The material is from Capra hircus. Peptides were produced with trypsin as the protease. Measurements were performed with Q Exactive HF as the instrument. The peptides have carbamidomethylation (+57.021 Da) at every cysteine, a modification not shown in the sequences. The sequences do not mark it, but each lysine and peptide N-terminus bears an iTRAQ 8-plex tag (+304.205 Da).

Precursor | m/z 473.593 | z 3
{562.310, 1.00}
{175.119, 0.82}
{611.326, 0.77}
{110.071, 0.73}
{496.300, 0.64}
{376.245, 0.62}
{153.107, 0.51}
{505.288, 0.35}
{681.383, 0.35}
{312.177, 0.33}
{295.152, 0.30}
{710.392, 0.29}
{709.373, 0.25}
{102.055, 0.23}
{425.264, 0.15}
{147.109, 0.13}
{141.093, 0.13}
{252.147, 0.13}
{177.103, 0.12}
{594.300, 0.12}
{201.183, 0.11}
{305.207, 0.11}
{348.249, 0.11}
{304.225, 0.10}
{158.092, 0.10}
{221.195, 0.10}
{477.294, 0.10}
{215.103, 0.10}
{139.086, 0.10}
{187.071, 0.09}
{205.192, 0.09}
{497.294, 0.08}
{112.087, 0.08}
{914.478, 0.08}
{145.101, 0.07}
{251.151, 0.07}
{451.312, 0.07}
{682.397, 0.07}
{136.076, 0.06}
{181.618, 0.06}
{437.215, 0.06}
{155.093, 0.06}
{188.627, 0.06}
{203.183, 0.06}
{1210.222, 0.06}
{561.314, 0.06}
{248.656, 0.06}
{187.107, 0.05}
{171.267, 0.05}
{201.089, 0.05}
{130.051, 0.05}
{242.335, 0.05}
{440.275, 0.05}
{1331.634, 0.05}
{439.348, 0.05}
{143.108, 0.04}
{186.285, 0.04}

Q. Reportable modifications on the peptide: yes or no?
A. None.

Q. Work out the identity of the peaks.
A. imm E 102.055; imm H 110.071; imm R-NH3 112.087; y1-NH3 158.092; y1 175.119; int. EG 187.071; int. VD-CO 187.107; int. VD 215.103; y4^2 248.656; int. LH 251.151; y2-NH3 295.152; y2 312.177; a1 348.249; b1 376.245; y3 425.264; int. DALH 437.215; a2 477.294; y4 496.300; b2 505.288; b3 562.310; y5-NH3 594.300; y5 611.326; a4 681.383; b4 709.373; y6 710.392; y8 914.478

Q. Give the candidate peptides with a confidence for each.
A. {"AEGFVDALHR": "99%"}

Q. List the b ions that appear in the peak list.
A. b1, b2, b3 and b4.

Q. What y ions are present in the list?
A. y1, y2, y3, y4, y5, y6 and y8.